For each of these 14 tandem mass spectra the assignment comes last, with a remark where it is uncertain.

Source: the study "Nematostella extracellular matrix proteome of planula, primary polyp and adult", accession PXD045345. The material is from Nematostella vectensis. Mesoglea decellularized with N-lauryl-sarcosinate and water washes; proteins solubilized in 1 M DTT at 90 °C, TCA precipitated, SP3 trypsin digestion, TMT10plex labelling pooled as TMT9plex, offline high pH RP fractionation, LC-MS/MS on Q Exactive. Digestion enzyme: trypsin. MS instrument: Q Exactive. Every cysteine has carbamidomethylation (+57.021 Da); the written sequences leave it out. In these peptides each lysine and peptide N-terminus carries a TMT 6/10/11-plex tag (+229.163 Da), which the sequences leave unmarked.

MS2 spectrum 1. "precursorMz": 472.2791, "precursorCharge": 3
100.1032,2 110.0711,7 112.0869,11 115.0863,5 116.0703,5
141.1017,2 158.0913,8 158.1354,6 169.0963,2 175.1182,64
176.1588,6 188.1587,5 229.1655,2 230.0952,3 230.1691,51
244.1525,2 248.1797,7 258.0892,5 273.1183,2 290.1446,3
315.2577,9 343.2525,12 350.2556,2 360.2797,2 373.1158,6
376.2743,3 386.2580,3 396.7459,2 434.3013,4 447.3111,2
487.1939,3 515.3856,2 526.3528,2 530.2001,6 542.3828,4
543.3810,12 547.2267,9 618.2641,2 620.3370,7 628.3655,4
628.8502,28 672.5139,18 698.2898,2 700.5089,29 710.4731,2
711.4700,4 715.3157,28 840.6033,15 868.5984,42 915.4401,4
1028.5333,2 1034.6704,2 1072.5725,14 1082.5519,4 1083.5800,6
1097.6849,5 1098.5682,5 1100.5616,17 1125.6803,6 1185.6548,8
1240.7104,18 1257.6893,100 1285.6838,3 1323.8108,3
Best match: LKPAPCDR
Confidence: firm, 99%
Protein: Uncharacterized protein (NEMVEDRAFT_v1g11770, A7SBY8)
Location: 43-50
Specificity: one end was not made by the enzyme
Assignments:
112.0869,immonium R-NH3
141.1017,int(PA-CO)
158.0913,y1-NH3
169.0963,int(PA)
175.1182,y1
230.0952,int(PC-CO)
230.1691,intact tag
258.0892,int(PC)
273.1183,y2-NH3
290.1446,y2
315.2577,a1
343.2525,b1
373.1158,int(PCD)
526.3528,int(KPA)
530.2001,y4-NH3
547.2267,y4
618.2641,y5
672.5139,a2
698.2898,y6-NH3
700.5089,b2
715.3157,y6
840.6033,a4
868.5984,b4
1072.5725,y7
1097.6849,a6
1125.6803,b6
1240.7104,b7

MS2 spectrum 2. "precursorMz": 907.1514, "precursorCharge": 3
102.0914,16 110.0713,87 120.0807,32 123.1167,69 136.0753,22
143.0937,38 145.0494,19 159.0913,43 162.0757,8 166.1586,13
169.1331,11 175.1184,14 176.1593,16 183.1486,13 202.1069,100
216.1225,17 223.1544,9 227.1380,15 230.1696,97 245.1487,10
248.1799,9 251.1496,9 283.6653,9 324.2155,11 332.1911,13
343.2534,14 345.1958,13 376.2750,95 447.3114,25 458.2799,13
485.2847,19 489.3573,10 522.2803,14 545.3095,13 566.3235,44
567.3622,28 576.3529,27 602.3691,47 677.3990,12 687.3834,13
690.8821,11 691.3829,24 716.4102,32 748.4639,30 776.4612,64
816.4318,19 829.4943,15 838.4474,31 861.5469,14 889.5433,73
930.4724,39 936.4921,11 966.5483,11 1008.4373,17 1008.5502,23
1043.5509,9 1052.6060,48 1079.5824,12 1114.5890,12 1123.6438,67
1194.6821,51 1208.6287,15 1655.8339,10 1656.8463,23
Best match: GHAAPILYAAWMEAGLFDEAK
Confidence: firm, 99%
Protein: transketolase (NEMVEDRAFT_v1g162417, A7RT86)
Location: 77-97
Assignments:
110.0713,immonium H
120.0807,immonium F
136.0753,immonium Y
159.0913,immonium W
230.1696,intact tag
283.6653,b4++
332.1911,b5++
376.2750,y1
447.3114,y2
566.3235,b4
576.3529,y3
690.8821,b11++
691.3829,y4
748.4639,a6
776.4612,b6
838.4474,y5
861.5469,a7
889.5433,b7
1008.5502,y7
1052.6060,b8
1079.5824,y8
1123.6438,b9
1194.6821,b10
1208.6287,y9

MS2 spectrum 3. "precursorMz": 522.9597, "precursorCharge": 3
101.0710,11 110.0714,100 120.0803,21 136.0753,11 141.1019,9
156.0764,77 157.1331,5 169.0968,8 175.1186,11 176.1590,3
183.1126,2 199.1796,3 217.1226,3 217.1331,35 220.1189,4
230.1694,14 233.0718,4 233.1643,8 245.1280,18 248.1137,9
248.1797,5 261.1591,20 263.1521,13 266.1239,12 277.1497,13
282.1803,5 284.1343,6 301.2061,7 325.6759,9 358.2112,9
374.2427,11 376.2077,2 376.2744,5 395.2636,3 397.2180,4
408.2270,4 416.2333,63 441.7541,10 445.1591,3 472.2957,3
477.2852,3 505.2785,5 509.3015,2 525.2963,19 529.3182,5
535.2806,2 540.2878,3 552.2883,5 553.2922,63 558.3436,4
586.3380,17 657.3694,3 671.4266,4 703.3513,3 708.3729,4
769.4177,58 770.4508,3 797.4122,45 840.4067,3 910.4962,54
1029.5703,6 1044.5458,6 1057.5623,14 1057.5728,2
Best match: ADHPFLFLIQH
Confidence: firm, 99%
Protein: Serpin domain-containing protein (NEMVEDRAFT_v1g122048, A7SKW7)
Location: 347-357
Specificity: one end was not made by the enzyme
Assignments:
101.0710,immonium Q
110.0714,immonium H
120.0803,immonium F
156.0764,y1
217.1331,int(PF-CO)
230.1694,intact tag
233.1643,int(FL-CO)
245.1280,int(PF)
261.1591,int(FL)
266.1239,y2-H2O
277.1497,b3++
284.1343,y2
301.2061,b1
325.6759,b4++
358.2112,int(PFL)
374.2427,int(LFL)
397.2180,y3
408.2270,int(FLF)
416.2333,b2
505.2785,int(PFLF)
525.2963,a3
535.2806,b3-H2O
553.2922,b3
657.3694,y5
769.4177,a5
770.4508,y6
797.4122,b5
910.4962,b6
1029.5703,a7
1057.5623,b7

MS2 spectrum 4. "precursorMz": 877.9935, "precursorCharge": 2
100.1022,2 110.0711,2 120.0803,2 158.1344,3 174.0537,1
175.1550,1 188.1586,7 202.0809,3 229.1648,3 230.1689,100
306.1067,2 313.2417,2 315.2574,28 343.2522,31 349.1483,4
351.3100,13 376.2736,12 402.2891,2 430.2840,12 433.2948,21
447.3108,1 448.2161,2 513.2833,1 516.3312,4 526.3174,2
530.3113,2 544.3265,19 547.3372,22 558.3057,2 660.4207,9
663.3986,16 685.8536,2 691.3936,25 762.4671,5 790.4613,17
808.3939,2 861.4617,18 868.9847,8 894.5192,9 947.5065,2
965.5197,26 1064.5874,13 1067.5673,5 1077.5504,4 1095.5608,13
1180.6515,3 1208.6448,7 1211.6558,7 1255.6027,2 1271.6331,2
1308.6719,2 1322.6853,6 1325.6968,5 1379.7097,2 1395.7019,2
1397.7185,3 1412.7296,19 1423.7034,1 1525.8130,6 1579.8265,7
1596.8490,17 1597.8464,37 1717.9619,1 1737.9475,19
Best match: ISNFVSW[+31.9898]INGK
Confidence: good, 90%
Protein: Peptidase S1 domain-containing protein (NEMVEDRAFT_v1g105779, A7S5Y0)
Location: 222-232
Assignments:
120.0803,immonium F
202.0809,int(SN)
230.1689,intact tag
306.1067,int(SW[+31.9898])
315.2574,a1
343.2522,b1
349.1483,int(SNF)
376.2736,y1
402.2891,a2
430.2840,b2
433.2948,y2
448.2161,int(SNFV)
516.3312,a3
526.3174,b3-H2O
530.3113,y3-NH3
544.3265,b3
547.3372,y3
660.4207,y4
663.3986,a4
691.3936,b4
762.4671,a5
790.4613,b5
861.4617,y5-NH3
868.9847,prec-H2O++
947.5065,y6-H2O
965.5197,y6
1064.5874,y7
1067.5673,a7
1077.5504,b7-H2O
1095.5608,b7
1180.6515,a8
1208.6448,b8
1211.6558,y8
1308.6719,y9-NH3
1322.6853,b9
1325.6968,y9
1379.7097,b10
1395.7019,y10-NH3
1412.7296,y10

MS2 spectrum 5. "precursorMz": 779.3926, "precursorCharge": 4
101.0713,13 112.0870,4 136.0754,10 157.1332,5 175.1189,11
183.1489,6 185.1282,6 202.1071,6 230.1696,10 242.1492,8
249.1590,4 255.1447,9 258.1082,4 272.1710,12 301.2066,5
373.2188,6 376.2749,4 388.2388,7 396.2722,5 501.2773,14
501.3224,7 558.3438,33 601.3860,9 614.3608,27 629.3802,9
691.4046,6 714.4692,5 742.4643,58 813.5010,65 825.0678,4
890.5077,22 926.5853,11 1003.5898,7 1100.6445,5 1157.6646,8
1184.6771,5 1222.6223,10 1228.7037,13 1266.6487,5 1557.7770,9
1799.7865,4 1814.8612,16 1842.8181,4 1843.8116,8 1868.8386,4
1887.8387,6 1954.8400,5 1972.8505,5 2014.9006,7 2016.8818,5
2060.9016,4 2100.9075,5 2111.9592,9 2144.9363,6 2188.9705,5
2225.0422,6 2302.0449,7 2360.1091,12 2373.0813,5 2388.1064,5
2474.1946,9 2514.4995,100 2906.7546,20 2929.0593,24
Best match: ASIGALALQEMTCGTDAGPLYIIQTPR with a calcium ion in place of two protons (+37.947 Da) (unlocalised)
Confidence: good, 90%
Protein: Tudor domain-containing protein (NEMVEDRAFT_v1g246510, A7SP53)
Location: 995-1021
Assignments:
101.0713,immonium Q
112.0870,immonium R-NH3
136.0754,immonium Y
157.1332,int(AL-CO)
175.1189,y1
185.1282,int(AL)
230.1696,intact tag
242.1492,int(LQ)
255.1447,y2-NH3
258.1082,int(QE)
272.1710,y2
301.2066,b1
373.2188,y3
388.2388,b2
501.2773,y4
501.3224,b3
558.3438,b4
601.3860,a5
614.3608,y5
629.3802,b5
714.4692,a6
742.4643,b6
813.5010,b7
890.5077,y7
926.5853,b8
1003.5898,y8
1100.6445,y9
1157.6646,y10
1228.7037,y11
1557.7770,prec++
1868.8386,b16-H2O
2014.9006,b18
2060.9016,y18
2111.9592,b19
2188.9705,y19
2225.0422,b20
2302.0449,y20
2360.1091,a21
2373.0813,y21
2388.1064,b21

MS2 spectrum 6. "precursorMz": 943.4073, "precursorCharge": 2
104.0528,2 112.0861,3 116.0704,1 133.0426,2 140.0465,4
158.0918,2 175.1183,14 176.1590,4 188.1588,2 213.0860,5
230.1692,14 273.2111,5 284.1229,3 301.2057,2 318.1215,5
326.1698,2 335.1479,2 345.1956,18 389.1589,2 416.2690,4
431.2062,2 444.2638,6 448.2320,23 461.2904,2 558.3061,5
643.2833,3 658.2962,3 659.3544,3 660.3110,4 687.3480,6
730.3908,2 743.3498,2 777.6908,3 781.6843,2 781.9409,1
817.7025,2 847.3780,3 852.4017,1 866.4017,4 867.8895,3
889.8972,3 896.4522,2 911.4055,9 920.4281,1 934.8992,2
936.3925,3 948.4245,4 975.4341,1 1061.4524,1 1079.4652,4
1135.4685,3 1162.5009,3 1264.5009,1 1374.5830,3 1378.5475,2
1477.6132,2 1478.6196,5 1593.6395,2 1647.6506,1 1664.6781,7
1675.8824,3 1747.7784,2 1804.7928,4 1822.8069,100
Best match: DVNECTMM[+15.9949]PDLCR
Confidence: firm, 98%
Protein: Uncharacterized protein (NEMVEDRAFT_v1g212, A7SBZ1)
Location: 364-376
Specificity: one end was not made by the enzyme
Assignments:
104.0528,immonium M
112.0861,immonium R-NH3
133.0426,immonium C(cam)
158.0918,y1-NH3
175.1183,y1
230.1692,intact tag
318.1215,y2-NH3
326.1698,int(PDL)
335.1479,y2
345.1956,b1
416.2690,a2
431.2062,y3-NH3
444.2638,b2
448.2320,y3
558.3061,b3
643.2833,y5-NH3
659.3544,a4
660.3110,y5
687.3480,b4
743.3498,y6-CH4SO
847.3780,b5
911.4055,prec-CH4SO++
920.4281,a6
934.8992,prec-NH3++
948.4245,b6
975.4341,y8-CH4SO
1061.4524,b7-H2O
1079.4652,b7
1135.4685,y9-CH4SO
1162.5009,b8-CH4SO
1264.5009,y10-CH4SO
1374.5830,b10-CH4SO
1378.5475,y11-CH4SO
1477.6132,y12-CH4SO

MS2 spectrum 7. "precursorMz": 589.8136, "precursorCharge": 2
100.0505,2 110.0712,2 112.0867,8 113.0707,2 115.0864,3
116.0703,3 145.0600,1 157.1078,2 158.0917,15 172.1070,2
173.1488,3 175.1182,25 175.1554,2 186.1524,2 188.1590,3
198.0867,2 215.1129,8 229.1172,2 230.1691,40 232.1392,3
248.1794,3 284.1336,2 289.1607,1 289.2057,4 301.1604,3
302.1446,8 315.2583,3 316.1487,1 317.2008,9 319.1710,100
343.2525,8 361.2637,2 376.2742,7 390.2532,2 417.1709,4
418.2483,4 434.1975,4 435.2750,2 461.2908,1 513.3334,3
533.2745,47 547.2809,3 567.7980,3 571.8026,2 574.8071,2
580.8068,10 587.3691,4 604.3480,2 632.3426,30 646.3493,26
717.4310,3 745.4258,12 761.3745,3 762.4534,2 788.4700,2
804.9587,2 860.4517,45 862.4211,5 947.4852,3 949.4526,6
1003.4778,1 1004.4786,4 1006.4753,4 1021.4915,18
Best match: STDVIDSGR
Confidence: firm, 99%
Protein: Lamin (NEMVEDRAFT_v1g170348, A7SGD1)
Location: 555-563
Specificity: one end was not made by the enzyme
Assignments:
112.0867,immonium R-NH3
145.0600,int(SG)
157.1078,y1-H2O
158.0917,y1-NH3
175.1182,y1
215.1129,y2-NH3
229.1172,int(ID)
230.1691,intact tag
232.1392,y2
289.2057,a1
301.1604,y3-H2O
302.1446,y3-NH3
316.1487,int(TDV)
317.2008,b1
319.1710,y3
390.2532,a2
417.1709,y4-NH3
418.2483,b2
434.1975,y4
533.2745,b3
547.2809,y5
580.8068,prec-H2O++
604.3480,a4
632.3426,b4
646.3493,y6
717.4310,a5
745.4258,b5
761.3745,y7
860.4517,b6
862.4211,y8
947.4852,b7

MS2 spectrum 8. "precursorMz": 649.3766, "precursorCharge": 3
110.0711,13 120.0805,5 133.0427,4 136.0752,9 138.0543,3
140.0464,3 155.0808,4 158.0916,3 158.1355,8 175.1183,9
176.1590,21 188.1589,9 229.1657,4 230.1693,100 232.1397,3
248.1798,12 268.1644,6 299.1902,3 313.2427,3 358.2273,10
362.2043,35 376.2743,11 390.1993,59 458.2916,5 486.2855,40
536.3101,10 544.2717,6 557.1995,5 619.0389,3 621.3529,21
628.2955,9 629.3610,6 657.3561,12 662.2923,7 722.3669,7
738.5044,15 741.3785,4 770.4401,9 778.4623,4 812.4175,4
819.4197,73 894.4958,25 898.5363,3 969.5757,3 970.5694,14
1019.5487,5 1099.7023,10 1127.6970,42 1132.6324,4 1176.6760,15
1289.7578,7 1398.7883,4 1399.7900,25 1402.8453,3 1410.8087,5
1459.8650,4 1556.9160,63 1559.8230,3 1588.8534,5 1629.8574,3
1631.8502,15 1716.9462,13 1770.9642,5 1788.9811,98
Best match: CPGIIKPGECK
Confidence: firm, 99%
Protein: Succinate--CoA ligase [ADP/GDP-forming] subunit alpha, mitochondrial (NEMVEDRAFT_v1g246109, A7SLY9)
Location: 152-162
Specificity: one end was not made by the enzyme
Assignments:
133.0427,immonium C(cam)
230.1693,intact tag
268.1644,int(PGI)
362.2043,a1
376.2743,y1
390.1993,b1
544.2717,b3
629.3610,a4
657.3561,b4
722.3669,y4
738.5044,int(PGIIK)
770.4401,b5
819.4197,y5
1099.7023,a6
1127.6970,b6
1176.6760,y6
1289.7578,y7
1402.8453,y8
1410.8087,b9
1459.8650,y9
1556.9160,y10

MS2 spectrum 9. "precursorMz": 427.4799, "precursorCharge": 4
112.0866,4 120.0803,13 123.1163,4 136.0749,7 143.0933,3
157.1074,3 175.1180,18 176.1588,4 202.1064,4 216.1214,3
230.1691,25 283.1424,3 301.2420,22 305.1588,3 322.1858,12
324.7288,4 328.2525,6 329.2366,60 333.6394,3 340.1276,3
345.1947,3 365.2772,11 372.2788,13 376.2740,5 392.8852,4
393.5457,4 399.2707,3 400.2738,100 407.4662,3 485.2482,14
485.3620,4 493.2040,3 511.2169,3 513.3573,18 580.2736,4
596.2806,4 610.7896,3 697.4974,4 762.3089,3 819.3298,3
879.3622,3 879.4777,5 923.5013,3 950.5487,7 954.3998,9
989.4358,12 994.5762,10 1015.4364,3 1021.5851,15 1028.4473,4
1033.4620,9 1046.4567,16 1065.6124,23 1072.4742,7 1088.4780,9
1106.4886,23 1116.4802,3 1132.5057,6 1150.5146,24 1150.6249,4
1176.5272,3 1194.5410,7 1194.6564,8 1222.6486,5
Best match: VALTGLTVAEYFR, carrying a calcium ion in place of two protons (+37.947 Da) at an undetermined site
Confidence: good, 90%
Protein: ATP synthase subunit beta (NEMVEDRAFT_v1g230667, A7SPP0)
Location: 170-182
Assignments:
112.0866,immonium R-NH3
120.0803,immonium F
136.0749,immonium Y
157.1074,y1-H2O
175.1180,y1
230.1691,intact tag
301.2420,a1
305.1588,y2-NH3
322.1858,y2
329.2366,b1
372.2788,a2
400.2738,b2
485.2482,y3
485.3620,a3
513.3573,b3
1176.5272,y10-H2O
1194.5410,y10
1194.6564,a10
1222.6486,b10

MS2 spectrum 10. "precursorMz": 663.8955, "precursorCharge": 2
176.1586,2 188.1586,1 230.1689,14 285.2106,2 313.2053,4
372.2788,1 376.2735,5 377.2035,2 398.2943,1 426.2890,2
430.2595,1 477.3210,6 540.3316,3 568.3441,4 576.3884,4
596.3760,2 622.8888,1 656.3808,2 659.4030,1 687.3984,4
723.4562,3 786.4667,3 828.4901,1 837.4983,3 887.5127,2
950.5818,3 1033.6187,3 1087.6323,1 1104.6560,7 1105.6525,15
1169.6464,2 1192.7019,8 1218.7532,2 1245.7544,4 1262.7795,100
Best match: M[+15.9949]QVFSIK
Confidence: tentative, 60%
Assignments:
230.1689,intact tag
376.2735,y1
377.2035,b1
540.3316,b3-CH4SO
576.3884,y3
687.3984,b4-CH4SO
723.4562,y4
887.5127,b6-CH4SO
950.5818,y6

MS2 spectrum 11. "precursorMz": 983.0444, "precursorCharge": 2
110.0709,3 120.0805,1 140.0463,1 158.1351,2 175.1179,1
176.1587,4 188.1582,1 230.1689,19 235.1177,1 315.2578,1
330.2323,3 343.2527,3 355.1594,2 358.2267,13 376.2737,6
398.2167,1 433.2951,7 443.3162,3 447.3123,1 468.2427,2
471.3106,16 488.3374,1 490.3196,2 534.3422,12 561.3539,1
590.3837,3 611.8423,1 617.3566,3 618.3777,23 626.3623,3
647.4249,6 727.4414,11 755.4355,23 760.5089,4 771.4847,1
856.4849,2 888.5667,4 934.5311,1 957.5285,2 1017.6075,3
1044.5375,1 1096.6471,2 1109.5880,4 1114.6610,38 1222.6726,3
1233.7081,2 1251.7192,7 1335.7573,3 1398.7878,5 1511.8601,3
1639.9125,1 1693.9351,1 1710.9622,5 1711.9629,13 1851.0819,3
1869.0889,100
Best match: LFTSGQ[+0.9840]AVCPLNAK
Confidence: tentative, 55%
Other possibilities: LFTSGQAVCPLNAK selected as M+1 - speculative, 15%
Either deamidation, or the instrument picked a heavier isotope.
Assignments (best match):
120.0805,immonium F
230.1689,intact tag
315.2578,a1
343.2527,b1
376.2737,y1
447.3123,y2
490.3196,b2
561.3539,y3
771.4847,y5

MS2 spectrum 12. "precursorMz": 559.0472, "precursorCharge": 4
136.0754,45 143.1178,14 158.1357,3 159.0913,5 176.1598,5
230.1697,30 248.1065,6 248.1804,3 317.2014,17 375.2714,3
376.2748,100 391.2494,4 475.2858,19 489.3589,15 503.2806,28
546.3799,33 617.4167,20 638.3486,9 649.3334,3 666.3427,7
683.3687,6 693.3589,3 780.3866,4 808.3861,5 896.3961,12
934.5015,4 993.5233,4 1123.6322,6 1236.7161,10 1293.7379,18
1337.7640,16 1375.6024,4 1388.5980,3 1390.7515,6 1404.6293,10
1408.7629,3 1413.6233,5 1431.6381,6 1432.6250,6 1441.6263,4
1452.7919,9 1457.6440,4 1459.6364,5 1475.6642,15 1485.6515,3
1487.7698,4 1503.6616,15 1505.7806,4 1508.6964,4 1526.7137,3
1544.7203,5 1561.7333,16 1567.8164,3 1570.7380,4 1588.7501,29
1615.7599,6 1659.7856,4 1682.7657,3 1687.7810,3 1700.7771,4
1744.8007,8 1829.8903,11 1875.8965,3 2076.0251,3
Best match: no reliable match

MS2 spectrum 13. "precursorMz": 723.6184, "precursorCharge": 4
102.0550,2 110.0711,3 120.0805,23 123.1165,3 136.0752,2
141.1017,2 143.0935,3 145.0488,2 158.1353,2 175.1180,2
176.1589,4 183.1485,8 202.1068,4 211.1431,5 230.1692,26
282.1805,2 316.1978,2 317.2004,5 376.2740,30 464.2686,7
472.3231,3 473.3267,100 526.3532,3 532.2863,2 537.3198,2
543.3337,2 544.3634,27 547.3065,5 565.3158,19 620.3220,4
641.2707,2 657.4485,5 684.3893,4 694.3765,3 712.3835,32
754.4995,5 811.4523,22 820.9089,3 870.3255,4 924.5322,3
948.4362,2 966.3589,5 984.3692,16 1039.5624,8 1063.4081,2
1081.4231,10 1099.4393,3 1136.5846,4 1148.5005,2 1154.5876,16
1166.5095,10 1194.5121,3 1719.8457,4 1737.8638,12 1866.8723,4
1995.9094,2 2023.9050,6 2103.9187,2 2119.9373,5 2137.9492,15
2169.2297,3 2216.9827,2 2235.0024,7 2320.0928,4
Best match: unknown

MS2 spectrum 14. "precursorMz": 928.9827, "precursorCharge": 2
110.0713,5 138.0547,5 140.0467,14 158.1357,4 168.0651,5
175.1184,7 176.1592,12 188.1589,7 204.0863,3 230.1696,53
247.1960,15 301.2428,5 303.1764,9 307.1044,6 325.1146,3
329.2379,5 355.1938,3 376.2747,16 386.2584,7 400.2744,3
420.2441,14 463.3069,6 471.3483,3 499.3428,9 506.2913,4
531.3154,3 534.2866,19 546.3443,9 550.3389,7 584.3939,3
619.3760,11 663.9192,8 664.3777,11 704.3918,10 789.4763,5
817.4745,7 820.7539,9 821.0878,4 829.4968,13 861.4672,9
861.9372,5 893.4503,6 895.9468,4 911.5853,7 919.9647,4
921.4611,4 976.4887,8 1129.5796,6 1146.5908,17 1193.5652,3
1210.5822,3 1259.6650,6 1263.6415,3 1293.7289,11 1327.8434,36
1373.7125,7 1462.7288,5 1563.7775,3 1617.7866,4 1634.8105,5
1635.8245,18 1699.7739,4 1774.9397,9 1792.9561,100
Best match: W[+3.9949]NIGLM[+15.9949]NDNSSK
Confidence: good, 90%
Protein: Fascin (NEMVEDRAFT_v1g182068, A7RUD3)
Location: 7-18
Assignments:
230.1696,intact tag
376.2747,y1
420.2441,b1
463.3069,y2
506.2913,a2
534.2866,b2
550.3389,y3
619.3760,a3
664.3777,y4
704.3918,b4
789.4763,a5
817.4745,b5
893.4503,y6
976.4887,y7-CH4SO
1129.5796,b8-CH4SO
1146.5908,y9-CH4SO
1210.5822,y9
1373.7125,y11-CH4SO